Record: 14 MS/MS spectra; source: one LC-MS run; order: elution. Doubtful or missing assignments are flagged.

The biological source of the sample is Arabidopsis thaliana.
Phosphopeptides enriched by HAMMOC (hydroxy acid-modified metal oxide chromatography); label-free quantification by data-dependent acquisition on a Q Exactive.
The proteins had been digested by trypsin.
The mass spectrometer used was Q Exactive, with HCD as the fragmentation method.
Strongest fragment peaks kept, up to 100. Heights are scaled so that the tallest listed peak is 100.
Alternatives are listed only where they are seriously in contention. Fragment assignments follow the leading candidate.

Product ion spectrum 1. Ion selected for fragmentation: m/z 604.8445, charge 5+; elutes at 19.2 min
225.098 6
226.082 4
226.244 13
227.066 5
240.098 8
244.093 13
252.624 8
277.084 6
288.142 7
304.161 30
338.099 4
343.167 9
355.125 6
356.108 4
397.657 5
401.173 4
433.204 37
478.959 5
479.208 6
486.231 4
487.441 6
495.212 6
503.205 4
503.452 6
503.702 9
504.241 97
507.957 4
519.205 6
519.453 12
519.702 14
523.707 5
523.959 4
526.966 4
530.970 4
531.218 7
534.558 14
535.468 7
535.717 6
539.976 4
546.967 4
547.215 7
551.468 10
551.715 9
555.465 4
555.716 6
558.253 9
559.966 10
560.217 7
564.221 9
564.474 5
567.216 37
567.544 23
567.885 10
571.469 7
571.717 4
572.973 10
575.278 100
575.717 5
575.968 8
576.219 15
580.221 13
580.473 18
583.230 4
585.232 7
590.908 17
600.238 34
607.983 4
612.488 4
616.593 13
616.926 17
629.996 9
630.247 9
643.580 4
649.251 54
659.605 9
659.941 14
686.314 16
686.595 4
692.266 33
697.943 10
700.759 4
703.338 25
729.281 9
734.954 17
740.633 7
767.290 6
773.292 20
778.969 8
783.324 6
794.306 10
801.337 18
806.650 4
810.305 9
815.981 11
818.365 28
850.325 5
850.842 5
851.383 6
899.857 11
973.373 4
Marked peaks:
304.161  y2 +ER
433.204  y3 +E
504.241  y4 +A
252.624  y4^2+
575.278  y5 +A
288.142  y5^2+
703.338  y6 +Q
818.365  y7 +D
225.098  b2 +HS
700.759  b11^2+
850.325  b14^2+ +ANN
567.216  b14^3+
899.857  b15^2+ +V
600.238  b15^3+
973.373  b16^2+ +M[Oxidation]
649.251  b16^3+
692.266  b17^3+ +E
734.954  b18^3+ +Q
773.292  b19^3+ +D
815.981  b20^3+ +Q
486.231  y4-H2O
558.253  y5-NH3
686.314  y6-NH3
343.167  y6-H2O^2+
801.337  y7-NH3
401.173  y7-NH3^2+
794.306  b7-H3PO4
397.657  b7-H3PO4^2+
226.082  internal EN-H2O
244.093  internal EN
277.084  internal M[Oxidation]E
Possible sequences:
  HSEENQS[Phospho]PHHHANNVM[Oxidation]EQDQAAEER (80%)
  HS[Phospho]EENQSPHHHANNVM[Oxidation]EQDQAAEER (20%)
The doubt is over which residue is modified.

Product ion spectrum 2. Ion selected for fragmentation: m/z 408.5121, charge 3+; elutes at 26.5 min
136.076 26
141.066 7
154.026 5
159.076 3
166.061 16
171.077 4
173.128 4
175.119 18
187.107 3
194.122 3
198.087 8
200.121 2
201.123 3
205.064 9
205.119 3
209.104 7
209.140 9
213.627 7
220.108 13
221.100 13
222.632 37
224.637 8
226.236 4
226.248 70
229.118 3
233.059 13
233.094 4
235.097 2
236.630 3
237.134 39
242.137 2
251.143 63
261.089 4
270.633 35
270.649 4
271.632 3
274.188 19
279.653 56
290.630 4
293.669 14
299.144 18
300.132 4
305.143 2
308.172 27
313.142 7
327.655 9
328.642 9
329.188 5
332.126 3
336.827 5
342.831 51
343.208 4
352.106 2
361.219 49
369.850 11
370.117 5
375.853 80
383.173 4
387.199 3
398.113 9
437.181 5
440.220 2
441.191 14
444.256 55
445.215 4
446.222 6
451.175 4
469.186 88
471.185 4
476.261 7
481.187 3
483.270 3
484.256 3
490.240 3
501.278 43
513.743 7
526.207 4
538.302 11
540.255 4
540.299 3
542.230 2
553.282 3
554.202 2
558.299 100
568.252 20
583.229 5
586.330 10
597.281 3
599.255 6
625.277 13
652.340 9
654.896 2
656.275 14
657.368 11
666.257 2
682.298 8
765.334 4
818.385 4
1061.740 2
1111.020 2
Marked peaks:
175.119  y1 +R
599.255  y5
300.132  y5^2+
201.123  b2 +VT
625.277  b5 +RS[Phospho]T
313.142  b5^2+
501.278  y5-H3PO4
251.143  y5-H3PO4^2+
682.298  y6-H2O
513.743  y9-H3PO4^2+
213.627  b4-H3PO4^2+
173.128  a2
375.853  precursor-H3PO4^3+
Possible sequences:
  VTRS[Phospho]TSS[Phospho]GLR (40%)
  VTRST[Phospho]SS[Phospho]GLR (25%)
  VT[Phospho]RSTSS[Phospho]GLR (5%)
  VTRS[Phospho]TS[Phospho]SGLR (5%)
The doubt is over which residue is modified.

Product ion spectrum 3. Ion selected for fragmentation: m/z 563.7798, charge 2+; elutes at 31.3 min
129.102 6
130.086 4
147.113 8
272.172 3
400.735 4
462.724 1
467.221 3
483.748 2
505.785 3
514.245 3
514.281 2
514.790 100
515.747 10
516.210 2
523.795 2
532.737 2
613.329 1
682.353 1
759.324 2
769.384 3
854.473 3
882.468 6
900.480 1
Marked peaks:
147.113  y1 +K
613.329  b5
129.102  y1-H2O
130.086  y1-NH3
400.735  y7-H3PO4^2+
682.353  b6-H3PO4
769.384  b7-H3PO4
882.468  b8-H3PO4
514.790  precursor-H3PO4^2+
Possible sequences:
  IDRVES[Phospho]SLK (75%)
  IDRVESS[Phospho]LK (25%)
The doubt is over which residue is modified.

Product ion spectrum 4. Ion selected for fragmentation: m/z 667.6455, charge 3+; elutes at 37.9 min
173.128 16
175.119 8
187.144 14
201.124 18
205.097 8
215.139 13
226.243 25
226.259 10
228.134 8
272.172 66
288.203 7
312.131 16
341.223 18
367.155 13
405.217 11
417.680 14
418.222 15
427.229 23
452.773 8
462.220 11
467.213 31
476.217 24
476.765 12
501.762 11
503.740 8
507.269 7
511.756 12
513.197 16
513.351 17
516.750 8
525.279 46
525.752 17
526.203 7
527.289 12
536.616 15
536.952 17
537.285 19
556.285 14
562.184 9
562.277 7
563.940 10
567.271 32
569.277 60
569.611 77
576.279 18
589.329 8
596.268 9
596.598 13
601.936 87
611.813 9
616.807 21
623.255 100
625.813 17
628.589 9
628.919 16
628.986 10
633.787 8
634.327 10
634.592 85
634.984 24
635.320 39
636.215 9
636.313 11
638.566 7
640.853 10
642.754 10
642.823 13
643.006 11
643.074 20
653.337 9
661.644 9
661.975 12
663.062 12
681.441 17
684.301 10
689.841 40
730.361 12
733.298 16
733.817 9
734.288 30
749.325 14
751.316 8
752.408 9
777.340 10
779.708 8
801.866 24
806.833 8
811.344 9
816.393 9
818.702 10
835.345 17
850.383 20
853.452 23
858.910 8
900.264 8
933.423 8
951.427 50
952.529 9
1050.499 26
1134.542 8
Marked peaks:
175.119  y1 +R
272.172  y2 +P
526.203  y4 +SS[Phospho]
623.255  y5 +P
312.131  y5^2+
850.383  y7 +VQ
751.316  b6
951.427  b8 +TV
476.217  b8^2+
1050.499  b9 +V
525.752  b9^2+
576.279  b10^2+ +T
625.813  b11^2+ +V
689.841  b12^2+ +Q
525.279  y5-H3PO4
752.408  y7-H3PO4
749.325  y13-NH3^2+
556.285  b5-H3PO4
653.337  b6-H3PO4
733.298  b6-H2O
734.288  b6-NH3
367.155  b6-H2O^2+
417.680  b7-H2O^2+
853.452  b8-H3PO4
933.423  b8-H2O
427.229  b8-H3PO4^2+
467.213  b8-H2O^2+
952.529  b9-H3PO4
476.765  b9-H3PO4^2+
516.750  b9-H2O^2+
527.289  b10-H3PO4^2+
567.271  b10-H2O^2+
616.807  b11-H2O^2+
640.853  b12-H3PO4^2+
816.393  b15-H3PO4^2+
634.984  precursor-H3PO4^3+
661.644  precursor-H2O^3+
661.975  precursor-NH3^3+
173.128  internal TV-CO
201.124  internal TV
228.134  internal VQ
635.320  precursor-H3PO4^3+ 13C
Possible sequences:
  SDRKS[Phospho]PTVVTVQPSS[Phospho]PR (40%)
  S[Phospho]DRKSPTVVTVQPSS[Phospho]PR (30%)
  SDRKSPT[Phospho]VVTVQPSS[Phospho]PR (25%)
The doubt is over which residue is modified.

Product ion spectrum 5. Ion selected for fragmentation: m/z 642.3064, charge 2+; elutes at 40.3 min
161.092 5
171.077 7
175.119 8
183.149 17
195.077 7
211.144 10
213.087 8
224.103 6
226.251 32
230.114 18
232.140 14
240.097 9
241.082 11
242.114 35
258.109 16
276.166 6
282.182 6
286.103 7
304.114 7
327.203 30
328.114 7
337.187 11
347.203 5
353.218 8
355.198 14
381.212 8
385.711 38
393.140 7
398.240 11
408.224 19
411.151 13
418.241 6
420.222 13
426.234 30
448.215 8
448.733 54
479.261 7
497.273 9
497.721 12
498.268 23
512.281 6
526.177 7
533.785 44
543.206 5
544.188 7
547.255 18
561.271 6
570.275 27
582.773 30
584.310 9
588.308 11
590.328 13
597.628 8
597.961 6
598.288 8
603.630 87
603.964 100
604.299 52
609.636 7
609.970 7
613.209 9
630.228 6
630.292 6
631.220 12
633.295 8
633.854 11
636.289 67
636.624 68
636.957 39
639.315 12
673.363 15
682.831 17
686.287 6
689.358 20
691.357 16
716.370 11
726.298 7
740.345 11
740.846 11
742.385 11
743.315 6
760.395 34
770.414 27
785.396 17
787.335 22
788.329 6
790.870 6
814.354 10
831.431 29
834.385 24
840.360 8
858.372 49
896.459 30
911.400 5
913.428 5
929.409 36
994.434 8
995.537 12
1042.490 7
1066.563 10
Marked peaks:
175.119  y1 +R
276.166  y2 +T
347.203  y3 +A
418.241  y4 +A
686.287  y6 +TS[Phospho]
787.335  y7 +T
858.372  y8 +A
929.409  y9 +A
1042.490  y10 +L
570.275  y11^2+ +P
242.114  b3 +SGP
355.198  b4 +L
426.234  b5 +A
497.273  b6 +A
588.308  y6-H3PO4
689.358  y7-H3PO4
760.395  y8-H3PO4
840.360  y8-H2O
831.431  y9-H3PO4
911.400  y9-H2O
561.271  y11-H2O^2+
224.103  b3-H2O
337.187  b4-H2O
408.224  b5-H2O
479.261  b6-H2O
327.203  a4
398.240  a5
633.295  precursor-H2O^2+
282.182  internal PLA
353.218  internal PLAA
Possible sequences:
  SGPLAATTS[Phospho]AATR (55%)
  SGPLAATT[Phospho]SAATR (40%)
The doubt is over which residue is modified.

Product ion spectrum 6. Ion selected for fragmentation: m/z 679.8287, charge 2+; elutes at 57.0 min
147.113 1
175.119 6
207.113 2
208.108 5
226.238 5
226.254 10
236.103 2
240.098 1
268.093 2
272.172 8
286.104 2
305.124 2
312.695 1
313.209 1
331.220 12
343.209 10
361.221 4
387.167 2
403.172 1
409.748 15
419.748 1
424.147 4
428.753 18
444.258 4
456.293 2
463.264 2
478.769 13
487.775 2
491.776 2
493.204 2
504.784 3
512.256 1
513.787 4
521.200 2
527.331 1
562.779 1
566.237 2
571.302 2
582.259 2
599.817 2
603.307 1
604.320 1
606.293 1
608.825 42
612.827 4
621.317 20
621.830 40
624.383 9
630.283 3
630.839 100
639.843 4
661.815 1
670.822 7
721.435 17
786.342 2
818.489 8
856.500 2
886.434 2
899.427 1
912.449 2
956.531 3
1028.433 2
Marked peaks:
175.119  y1 +R
331.220  y2 +R
856.500  y7
428.753  y7^2+
512.256  y8^2+ +S[Phospho]
562.779  y9^2+ +T
606.293  y10^2+ +S
1028.433  b9
313.209  y2-H2O
419.748  y7-H2O^2+
463.264  y8-H3PO4^2+
513.787  y9-H3PO4^2+
207.113  a2
630.839  precursor-H3PO4^2+
670.822  precursor-H2O^2+
Possible sequences:
  FSTS[Phospho]PSIIDRR (95%)
Calculated mass: 1357.6391 Da

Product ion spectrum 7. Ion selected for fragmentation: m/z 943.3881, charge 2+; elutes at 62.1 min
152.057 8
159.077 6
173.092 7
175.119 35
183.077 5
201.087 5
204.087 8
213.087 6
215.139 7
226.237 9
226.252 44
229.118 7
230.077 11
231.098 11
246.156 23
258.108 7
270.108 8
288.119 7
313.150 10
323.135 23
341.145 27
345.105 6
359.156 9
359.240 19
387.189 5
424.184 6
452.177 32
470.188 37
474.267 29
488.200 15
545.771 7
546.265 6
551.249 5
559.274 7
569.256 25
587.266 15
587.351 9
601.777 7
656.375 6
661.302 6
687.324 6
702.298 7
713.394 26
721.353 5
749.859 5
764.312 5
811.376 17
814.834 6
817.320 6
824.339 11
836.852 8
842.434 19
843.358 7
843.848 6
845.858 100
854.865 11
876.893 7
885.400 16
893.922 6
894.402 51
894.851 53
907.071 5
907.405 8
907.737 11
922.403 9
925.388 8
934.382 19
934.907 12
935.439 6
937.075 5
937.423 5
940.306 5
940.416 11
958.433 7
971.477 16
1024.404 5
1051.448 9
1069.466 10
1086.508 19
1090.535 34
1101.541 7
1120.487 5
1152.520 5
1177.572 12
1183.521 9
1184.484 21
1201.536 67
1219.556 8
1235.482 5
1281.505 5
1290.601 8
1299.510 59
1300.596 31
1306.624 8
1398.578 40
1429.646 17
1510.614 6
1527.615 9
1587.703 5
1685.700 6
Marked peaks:
175.119  y1 +R
246.156  y2 +A
359.240  y3 +L
474.267  y4 +D
587.351  y5 +I
811.376  y7 +GS[Phospho]
940.416  y8 +E
1069.466  y9 +E
1184.484  y10 +D
1299.510  y11 +D
1398.578  y12 +V
1527.615  y13 +E
764.312  y13^2+
814.834  y14^2+ +T
1685.700  y15 +G
201.087  b2 +EA
258.108  b3 +G
359.156  b4 +T
488.200  b5 +E
587.266  b6 +V
702.298  b7 +D
817.320  b8 +D
656.375  y6-H3PO4
713.394  y7-H3PO4
842.434  y8-H3PO4
922.403  y8-H2O
971.477  y9-H3PO4
1051.448  y9-H2O
1086.508  y10-H3PO4
1201.536  y11-H3PO4
1281.505  y11-H2O
1300.596  y12-H3PO4
1429.646  y13-H3PO4
1587.703  y15-H3PO4
183.077  b2-H2O
341.145  b4-H2O
470.188  b5-H2O
569.256  b6-H2O
173.092  a2
559.274  a6
894.402  precursor-H3PO4^2+
934.382  precursor-H2O^2+
159.077  internal GT
213.087  internal TE-H2O
229.118  internal EV
231.098  internal TE
270.108  internal GTE-H2O
288.119  internal GTE
387.189  internal GTEV
Possible sequences:
  EAGTEVDDEEGS[Phospho]IDLAR (99%)
Calculated mass: 1884.7626 Da

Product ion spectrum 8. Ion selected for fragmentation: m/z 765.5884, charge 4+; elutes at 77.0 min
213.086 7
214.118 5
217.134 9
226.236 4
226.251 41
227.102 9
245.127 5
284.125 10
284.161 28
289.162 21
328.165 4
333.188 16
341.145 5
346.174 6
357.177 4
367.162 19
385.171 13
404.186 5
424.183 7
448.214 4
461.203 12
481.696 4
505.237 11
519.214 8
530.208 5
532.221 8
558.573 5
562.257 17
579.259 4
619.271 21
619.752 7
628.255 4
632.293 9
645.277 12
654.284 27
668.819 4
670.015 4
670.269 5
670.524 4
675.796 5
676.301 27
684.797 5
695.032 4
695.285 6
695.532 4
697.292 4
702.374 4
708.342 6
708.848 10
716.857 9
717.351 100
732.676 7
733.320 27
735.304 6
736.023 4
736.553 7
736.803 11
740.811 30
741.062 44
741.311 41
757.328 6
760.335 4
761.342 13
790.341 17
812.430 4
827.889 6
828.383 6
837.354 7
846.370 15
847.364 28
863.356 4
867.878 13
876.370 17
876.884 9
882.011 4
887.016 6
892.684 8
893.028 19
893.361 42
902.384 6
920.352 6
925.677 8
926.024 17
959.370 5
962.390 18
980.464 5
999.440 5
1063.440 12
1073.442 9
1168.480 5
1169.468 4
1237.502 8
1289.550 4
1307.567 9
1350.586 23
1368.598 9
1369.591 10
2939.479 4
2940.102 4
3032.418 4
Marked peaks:
333.188  y3 +TGR
448.214  y4 +D
505.237  y5 +G
562.257  y6 +G
619.271  y7 +G
676.301  y8 +G
733.320  y9 +G
367.162  y9^2+
790.341  y10 +G
847.364  y11 +G
424.183  y11^2+
962.390  y12 +D
481.696  y12^2+
1063.440  y13 +T
532.221  y13^2+
1307.567  y15 +PF
654.284  y15^2+
846.370  y19^2+
740.811  y30^4+
214.118  b2 +VN
1168.480  b10
628.255  b11^2+ +S
1368.598  b12 +L
684.797  b12^2+
876.884  b16^2+
1289.550  y15-H2O
645.277  y15-H2O^2+
837.354  y19-H2O^2+
1237.502  b11-H2O
579.259  b11-H3PO4^2+
619.752  b11-NH3^2+
1350.586  b12-H2O
675.796  b12-H2O^2+
827.889  b16-H3PO4^2+
867.878  b16-H2O^2+
284.125  internal PDA
328.165  internal TPF-H2O
346.174  internal TPF
385.171  internal PDAT
461.203  internal PFTD
741.062  y30^4+ 13C
741.311  y30^4+ 13C2
828.383  b16-H3PO4^2+ 13C
1369.591  b12 13C
Possible sequences:
  VNDQYGRS[Phospho]PASLPDATPFTDGGGGGGGDTGR (85%)
  VNDQY[Phospho]GRSPASLPDATPFTDGGGGGGGDTGR (5%)
The doubt is over which residue is modified.
Calculated mass: 3058.3054 Da

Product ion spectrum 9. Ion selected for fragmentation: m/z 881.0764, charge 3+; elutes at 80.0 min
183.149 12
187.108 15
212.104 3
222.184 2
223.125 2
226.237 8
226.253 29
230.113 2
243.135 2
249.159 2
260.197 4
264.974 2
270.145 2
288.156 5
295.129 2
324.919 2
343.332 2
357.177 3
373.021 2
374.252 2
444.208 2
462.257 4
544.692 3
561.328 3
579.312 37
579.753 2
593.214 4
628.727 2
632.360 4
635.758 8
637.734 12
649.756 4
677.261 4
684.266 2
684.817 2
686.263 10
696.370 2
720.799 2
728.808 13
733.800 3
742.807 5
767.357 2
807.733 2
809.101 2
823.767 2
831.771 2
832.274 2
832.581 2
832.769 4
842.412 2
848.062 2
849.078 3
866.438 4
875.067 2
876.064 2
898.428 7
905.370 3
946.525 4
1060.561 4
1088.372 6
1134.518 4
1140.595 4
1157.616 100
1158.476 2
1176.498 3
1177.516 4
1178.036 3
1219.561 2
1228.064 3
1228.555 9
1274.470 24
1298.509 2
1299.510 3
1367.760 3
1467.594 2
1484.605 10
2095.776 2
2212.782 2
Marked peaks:
260.197  y2 +IK
462.257  y4 +SD
561.328  y5 +V
632.360  y6 +A
946.525  y9 +NSL
1060.561  y10 +N
1157.616  y11 +P
579.312  y11^2+
1367.760  y13 +PI
1228.064  y23^2+
187.108  b2 +SV
288.156  b3 +T
1274.470  b12
637.734  b12^2+
686.263  b13^2+ +P
1484.605  b14 +I
742.807  b14^2+
905.370  b17^2+ +PNN
1140.595  y11-NH3
270.145  b3-H2O
357.177  b4-H2O
444.208  b5-H2O
628.727  b12-H2O^2+
677.261  b13-H2O^2+
1467.594  b14-NH3
733.800  b14-H2O^2+
875.067  precursor-H2O^3+
212.104  internal NP
1228.555  y23^2+ 13C
Possible sequences:
  SVTSSSSSGHY[Phospho]NPIPNNSLAVSDIK (30%)
  SVTSSSS[Phospho]SGHYNPIPNNSLAVSDIK (15%)
  SVTSSS[Phospho]SSGHYNPIPNNSLAVSDIK (15%)
  SVTSS[Phospho]SSSGHYNPIPNNSLAVSDIK (15%)
The doubt is over which residue is modified.

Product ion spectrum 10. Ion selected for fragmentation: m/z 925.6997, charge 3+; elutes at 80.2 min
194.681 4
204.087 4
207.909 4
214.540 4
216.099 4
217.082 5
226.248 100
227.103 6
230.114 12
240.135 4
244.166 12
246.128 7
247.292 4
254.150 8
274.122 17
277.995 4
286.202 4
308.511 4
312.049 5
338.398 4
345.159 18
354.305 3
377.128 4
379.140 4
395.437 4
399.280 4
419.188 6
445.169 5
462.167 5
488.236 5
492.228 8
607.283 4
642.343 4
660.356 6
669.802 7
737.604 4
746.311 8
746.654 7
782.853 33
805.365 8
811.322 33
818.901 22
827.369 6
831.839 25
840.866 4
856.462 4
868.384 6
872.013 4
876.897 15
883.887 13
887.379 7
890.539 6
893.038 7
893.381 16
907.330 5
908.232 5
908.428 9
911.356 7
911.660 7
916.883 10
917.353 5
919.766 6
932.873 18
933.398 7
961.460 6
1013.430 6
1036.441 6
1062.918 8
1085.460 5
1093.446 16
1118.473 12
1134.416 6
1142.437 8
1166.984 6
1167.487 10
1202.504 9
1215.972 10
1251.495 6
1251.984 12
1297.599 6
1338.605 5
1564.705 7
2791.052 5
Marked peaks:
419.188  y3 +EDR
805.365  y7
961.460  y9 +GV
831.839  y15^2+
932.873  y17^2+ +SD
1142.437  y20^2+ +C[Carbamidomethyl]C[Carbamidomethyl]V
1215.972  y21^2+ +F
1251.495  y22^2+ +A
274.122  b2 +LC[Carbamidomethyl]
345.159  b3 +A
492.228  b4 +F
911.356  b7 +C[Carbamidomethyl]C[Carbamidomethyl]V
1338.605  y13-H3PO4
669.802  y13-H3PO4^2+
1564.705  y15-H3PO4
782.853  y15-H3PO4^2+
883.887  y17-H3PO4^2+
1013.430  y19-H3PO4^2+
1093.446  y20-H3PO4^2+
1166.984  y21-H3PO4^2+
1202.504  y22-H3PO4^2+
246.128  a2
893.038  precursor-H3PO4^3+
462.167  internal C[Carbamidomethyl]VSD
1167.487  y21-H3PO4^2+ 13C
Possible sequences:
  LC[Carbamidomethyl]AFC[Carbamidomethyl]C[Carbamidomethyl]VSDPEGS[Phospho]NHGVTGLDEDR (90%)
Calculated mass: 2774.0772 Da

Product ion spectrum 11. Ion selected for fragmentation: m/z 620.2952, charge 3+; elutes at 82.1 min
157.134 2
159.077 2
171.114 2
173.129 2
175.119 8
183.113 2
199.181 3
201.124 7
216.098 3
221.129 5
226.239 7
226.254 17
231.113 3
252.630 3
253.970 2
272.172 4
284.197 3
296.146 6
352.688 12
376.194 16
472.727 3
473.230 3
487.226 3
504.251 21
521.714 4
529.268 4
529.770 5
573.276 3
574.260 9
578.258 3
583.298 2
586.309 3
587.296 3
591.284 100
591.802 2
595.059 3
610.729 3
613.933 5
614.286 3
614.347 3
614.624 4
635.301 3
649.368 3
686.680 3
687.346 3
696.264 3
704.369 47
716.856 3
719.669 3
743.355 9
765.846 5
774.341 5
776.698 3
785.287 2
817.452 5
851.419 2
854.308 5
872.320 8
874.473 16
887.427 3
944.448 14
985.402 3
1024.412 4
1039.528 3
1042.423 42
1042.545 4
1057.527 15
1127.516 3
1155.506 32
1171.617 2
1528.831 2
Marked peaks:
175.119  y1 +R
376.194  y3 +SN
504.251  y4 +Q
252.630  y4^2+
591.284  y5 +S
296.146  y5^2+
704.369  y6 +L
352.688  y6^2+
817.452  y7 +L
874.473  y8 +G
785.287  b6
872.320  b7 +S
985.402  b8 +L
1042.423  b9 +G
521.714  b9^2+
1155.506  b10 +L
578.258  b10^2+
487.226  y4-NH3
573.276  y5-H2O
574.260  y5-NH3
687.346  y6-NH3
1171.617  y11-H2O
586.309  y11-H2O^2+
774.341  b7-H3PO4
854.308  b7-H2O
887.427  b8-H3PO4
944.448  b9-H3PO4
1024.412  b9-H2O
472.727  b9-H3PO4^2+
1057.527  b10-H3PO4
529.268  b10-H3PO4^2+
1127.516  a10
614.286  precursor-H2O^3+
614.624  precursor-NH3^3+
171.114  internal LG
173.129  internal SL-CO
183.113  internal SL-H2O
201.124  internal SL
216.098  internal SQ
284.197  internal LGL
473.230  b9-H3PO4^2+ 13C
529.770  b10-H3PO4^2+ 13C
Possible sequences:
  KSWS[Phospho]TDSLGLLSQSNR (40%)
  KS[Phospho]WSTDSLGLLSQSNR (40%)
  KSWST[Phospho]DSLGLLSQSNR (15%)
  KSWSTDS[Phospho]LGLLSQSNR (5%)
The doubt is over which residue is modified.

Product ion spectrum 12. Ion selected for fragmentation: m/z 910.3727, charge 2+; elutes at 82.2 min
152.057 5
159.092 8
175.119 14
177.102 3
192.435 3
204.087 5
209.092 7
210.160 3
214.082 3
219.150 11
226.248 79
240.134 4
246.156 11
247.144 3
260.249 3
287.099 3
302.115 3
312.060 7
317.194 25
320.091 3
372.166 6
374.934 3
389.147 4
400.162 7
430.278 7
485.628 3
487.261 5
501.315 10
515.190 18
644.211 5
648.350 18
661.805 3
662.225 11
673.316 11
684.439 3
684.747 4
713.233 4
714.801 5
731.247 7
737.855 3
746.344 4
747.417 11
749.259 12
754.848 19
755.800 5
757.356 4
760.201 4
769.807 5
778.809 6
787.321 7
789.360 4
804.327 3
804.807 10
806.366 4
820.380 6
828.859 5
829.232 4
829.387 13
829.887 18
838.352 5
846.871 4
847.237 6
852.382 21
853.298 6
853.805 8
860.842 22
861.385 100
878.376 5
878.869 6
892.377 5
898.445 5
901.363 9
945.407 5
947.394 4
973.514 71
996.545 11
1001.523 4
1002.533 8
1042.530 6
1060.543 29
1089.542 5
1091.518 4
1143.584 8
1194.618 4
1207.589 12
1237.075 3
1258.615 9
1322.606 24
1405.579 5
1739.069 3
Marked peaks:
175.119  y1 +R
246.156  y2 +A
317.194  y3 +A
430.278  y4 +L
501.315  y5 +A
648.350  y6 +M[Oxidation]
747.417  y7 +V
973.514  y9 +PE
487.261  y9^2+
1060.543  y10 +S
1207.589  y11 +M[Oxidation]
1322.606  y12 +D
661.805  y12^2+
754.848  y13^2+ +W
838.352  y14^2+ +S[Phospho]
312.060  b3 +SGS[Phospho]
760.201  b6 +WDM[Oxidation]
847.237  b7 +S
996.545  y10-CH4SO
1042.530  y10-H2O
1143.584  y11-CH4SO
1258.615  y12-CH4SO
789.360  y14-H3PO4^2+
214.082  b3-H3PO4
400.162  b4-H3PO4
515.190  b5-H3PO4
662.225  b6-H3PO4
749.259  b7-H3PO4
1405.579  b13-H3PO4
861.385  precursor-H3PO4^2+
878.376  precursor-CH4SO^2+
901.363  precursor-H2O^2+
302.115  internal WD
159.092  immonium W
Possible sequences:
  SGS[Phospho]WDM[Oxidation]SPEVM[Oxidation]ALAAR (95%)
  S[Phospho]GSWDM[Oxidation]SPEVM[Oxidation]ALAAR (5%)
The doubt is over which residue is modified.
Calculated mass: 1818.7318 Da

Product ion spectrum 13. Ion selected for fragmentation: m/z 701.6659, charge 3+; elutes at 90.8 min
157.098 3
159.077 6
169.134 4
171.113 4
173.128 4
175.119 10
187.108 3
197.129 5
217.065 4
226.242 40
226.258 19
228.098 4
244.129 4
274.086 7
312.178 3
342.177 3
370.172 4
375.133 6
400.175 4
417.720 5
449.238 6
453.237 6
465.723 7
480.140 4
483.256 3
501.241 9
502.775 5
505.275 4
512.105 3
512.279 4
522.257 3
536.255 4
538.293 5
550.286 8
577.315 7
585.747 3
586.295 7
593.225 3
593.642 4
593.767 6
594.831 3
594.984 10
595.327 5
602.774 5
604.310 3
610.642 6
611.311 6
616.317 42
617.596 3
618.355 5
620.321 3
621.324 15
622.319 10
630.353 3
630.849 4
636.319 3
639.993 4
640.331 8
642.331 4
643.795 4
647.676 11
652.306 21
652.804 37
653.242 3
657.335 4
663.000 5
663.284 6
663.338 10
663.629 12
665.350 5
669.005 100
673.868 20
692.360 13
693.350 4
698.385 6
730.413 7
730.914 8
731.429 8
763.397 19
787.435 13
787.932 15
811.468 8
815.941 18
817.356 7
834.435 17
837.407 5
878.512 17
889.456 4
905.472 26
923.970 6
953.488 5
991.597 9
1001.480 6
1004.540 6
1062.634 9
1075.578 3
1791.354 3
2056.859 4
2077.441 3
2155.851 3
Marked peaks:
175.119  y1 +R
312.178  y2 +H
449.238  y3 +H
550.286  y4 +T
621.324  y5 +A
692.360  y6 +A
763.397  y7 +A
834.435  y8 +A
417.720  y8^2+
905.472  y9 +A
453.237  y9^2+
1004.540  y10 +V
502.775  y10^2+
1075.578  y11 +A
538.293  y11^2+
594.831  y12^2+ +L
630.353  y13^2+ +A
673.868  y14^2+ +S
730.413  y15^2+ +L
787.435  y16^2+ +N
815.941  y17^2+ +G
889.456  y18^2+ +M[Oxidation]
159.077  b2 +SA
665.350  y14-NH3^2+
923.970  y19-H3PO4^2+
228.098  b3-H3PO4
375.133  b4-H3PO4
817.356  b9-H3PO4
1001.480  b11-H3PO4
669.005  precursor-H3PO4^3+
171.113  internal AV
244.129  internal AAT
630.849  y13^2+ 13C
730.914  y15^2+ 13C
787.932  y16^2+ 13C
Possible sequences:
  SAS[Phospho]M[Oxidation]GNLSALAVAAAAATHHR (98%)
Calculated mass: 2101.9728 Da
Looks chimeric with: VNQAIFLLTTGAR (2+), giving b3 342.177, y5 505.275, y6 618.355, y8 878.512, y9 991.597, y10 1062.634

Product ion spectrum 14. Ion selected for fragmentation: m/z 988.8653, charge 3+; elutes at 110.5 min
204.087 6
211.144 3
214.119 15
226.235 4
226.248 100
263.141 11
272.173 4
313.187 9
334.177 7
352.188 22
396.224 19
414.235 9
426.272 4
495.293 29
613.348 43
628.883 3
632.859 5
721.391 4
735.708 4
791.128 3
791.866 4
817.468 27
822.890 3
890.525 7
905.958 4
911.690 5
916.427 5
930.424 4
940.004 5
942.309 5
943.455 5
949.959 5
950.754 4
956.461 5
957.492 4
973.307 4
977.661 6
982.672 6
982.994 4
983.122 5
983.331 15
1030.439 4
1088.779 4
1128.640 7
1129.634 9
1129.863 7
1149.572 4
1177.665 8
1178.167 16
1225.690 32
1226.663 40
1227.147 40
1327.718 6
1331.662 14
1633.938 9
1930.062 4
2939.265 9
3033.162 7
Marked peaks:
1128.640  y11
1225.690  y12 +P
613.348  y12^2+
1633.938  y16
817.468  y16^2+
214.119  b2 +NV
313.187  b3 +V
414.235  b4 +T
1331.662  b12
1177.665  y23-H3PO4^2+
396.224  b4-H2O
495.293  b5-H2O
426.272  internal PTVK
1129.634  y11 13C
1178.167  y23-H3PO4^2+ 13C
Possible sequences:
  NVVTVPTVKS[Phospho]PEPPTLPPTVSAIAQSVR (85%)
Calculated mass: 2963.5733 Da